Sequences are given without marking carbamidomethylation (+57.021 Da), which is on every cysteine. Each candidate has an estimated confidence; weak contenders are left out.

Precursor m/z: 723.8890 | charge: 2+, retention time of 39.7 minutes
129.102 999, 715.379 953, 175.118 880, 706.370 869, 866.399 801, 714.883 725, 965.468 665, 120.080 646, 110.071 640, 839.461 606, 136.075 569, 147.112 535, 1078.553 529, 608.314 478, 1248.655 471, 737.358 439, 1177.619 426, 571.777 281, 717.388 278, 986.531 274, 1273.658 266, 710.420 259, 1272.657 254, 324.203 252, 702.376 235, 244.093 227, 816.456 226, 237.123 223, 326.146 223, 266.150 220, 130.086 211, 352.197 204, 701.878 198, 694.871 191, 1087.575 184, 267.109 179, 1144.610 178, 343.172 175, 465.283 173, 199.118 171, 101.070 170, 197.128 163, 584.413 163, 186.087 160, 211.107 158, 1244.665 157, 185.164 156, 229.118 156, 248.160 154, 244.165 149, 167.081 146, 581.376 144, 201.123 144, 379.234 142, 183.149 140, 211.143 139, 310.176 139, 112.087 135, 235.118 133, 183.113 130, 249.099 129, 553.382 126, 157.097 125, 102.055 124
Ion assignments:
101.070  imm Q
102.055  imm E
112.087  imm R-NH3
120.080  imm F
175.118  y1
186.087  internal GQ
199.118  b1
201.123  internal VE-CO
211.107  internal VE-H2O
229.118  internal VE
343.172  y3-NH3
352.197  b3-NH3
465.283  b4-NH3
553.382  a5
581.376  b5
608.314  y5
710.420  b6
714.883  parent-H2O++
715.379  parent-NH3++
737.358  y6
839.461  b7
866.399  y7
965.468  y8
986.531  b8
1078.553  y9
1087.575  b9
1177.619  y10
1244.665  a11
1248.655  y11
1272.657  b11
1273.658  b11 M+1
Best match: (ac)-RAVLVEEFTGQR
Estimated confidence: 90%
PTMs: acetylation on the N-terminus | Molecular formula: C63H103N19O20 | Calculated mass: 1445.7627 Da | Precursor error: +0.5 ppm | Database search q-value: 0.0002 | Neutral mass: 1445.763 Da | Stretches of unproven order: G10-Q11

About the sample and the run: Taxonomy: Prevotella intermedia ATCC 25611 = DSM 20706. Experimental condition: strain: ATCC 25611; medium: brain-heart infusion and tryptic soy broth with hemin, vitamin K and cysteine; time: 24 h growth. The digestion used trypsin. The mass spectrometer was Orbitrap Fusion Lumos.